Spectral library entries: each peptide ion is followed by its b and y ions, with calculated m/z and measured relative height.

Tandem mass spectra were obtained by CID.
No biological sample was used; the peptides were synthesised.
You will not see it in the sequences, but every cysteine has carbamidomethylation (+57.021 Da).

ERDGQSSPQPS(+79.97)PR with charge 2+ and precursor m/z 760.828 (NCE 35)
272.1717 100 y2
286.1510 10 b2
401.1779 19 b3
424.6867 2 y7²⁺
429.1910 3 b8²⁺
439.1701 14 y3
458.1994 4 b4
532.2321 4 y9²⁺
536.2228 93 y4
586.2579 2 b5
618.2562 3 y11²⁺
664.2814 13 y5
673.2900 13 b6
696.3068 30 y12²⁺
760.3220 1 b7
848.3662 11 y7
857.3748 4 b8
935.3983 1 y8
985.4333 78 b9
1082.4861 2 b10
1120.4783 24 y10
1235.5052 11 y11
1249.4845 17 b11
1346.5372 2 b12
1391.6063 2 y12

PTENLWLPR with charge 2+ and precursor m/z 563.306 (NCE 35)
175.1190 4 y1
199.1077 11 b2
272.1717 74 y2
328.1503 8 b3
385.2558 72 y3
442.1932 14 b4
464.2560 1 y7²⁺
514.7798 2 y8²⁺
555.2773 43 b5
571.3351 100 y4
684.4191 22 y5
741.3566 31 b6
798.4621 35 y6
854.4407 28 b7
927.5047 69 y7
951.4935 3 b8
1028.5524 26 y8

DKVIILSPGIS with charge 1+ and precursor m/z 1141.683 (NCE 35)
373.2082 4 y4
456.2816 4 b4
460.2402 2 y5
569.3657 14 b5
682.4498 34 b6
686.4083 3 y7
769.4818 87 b7
799.4924 2 y8
866.5346 3 b8
923.5560 9 b9
1026.6558 9 y10
1036.6401 100 b10

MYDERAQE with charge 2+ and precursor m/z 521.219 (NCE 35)
148.0604 2 y1
276.1190 3 y2
295.1111 29 b2
347.1561 4 y3
383.6631 2 b6²⁺
410.1380 15 b3
447.6924 43 b7²⁺
455.6987 6 y7²⁺
503.2572 27 y4
539.1806 3 b4
632.2998 11 y5
695.2817 8 b5
747.3268 100 y6
766.3188 11 b6
894.3774 34 b7
910.3901 24 y7